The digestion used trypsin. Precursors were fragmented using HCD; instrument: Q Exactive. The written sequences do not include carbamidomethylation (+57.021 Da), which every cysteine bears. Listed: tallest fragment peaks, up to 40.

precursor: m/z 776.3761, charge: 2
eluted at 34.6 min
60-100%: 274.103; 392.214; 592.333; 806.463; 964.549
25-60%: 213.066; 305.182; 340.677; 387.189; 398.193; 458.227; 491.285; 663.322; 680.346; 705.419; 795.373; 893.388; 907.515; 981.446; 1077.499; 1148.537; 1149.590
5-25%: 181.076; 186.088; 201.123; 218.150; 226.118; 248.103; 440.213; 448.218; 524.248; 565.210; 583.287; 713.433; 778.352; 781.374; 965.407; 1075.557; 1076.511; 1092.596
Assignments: y5 = 680.346; y6 = 795.373; y8 = 981.446; y10^2 = 583.287; b3 = 274.103; b4 = 387.189; b5 = 458.227; y5-NH3 = 663.322; y6-NH3 = 778.352; y7-NH3 = 893.388; y9-H2O = 1076.511; y9-NH3 = 1077.499; y10-NH3 = 1148.537; b5-H2O = 440.213
Sequences that fit: {"SGELAIADDYGRER": "90%"}
Modifications: none
Molecular formula: C64H102N20O25
Theoretical neutral mass: 1550.7325 Da
Backbone bonds with an ion: 6 of 13
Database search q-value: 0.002
Precursor neutral mass: 1550.738 Da
Order not shown by the fragments: S1-E3, A7-D8, Y10-R14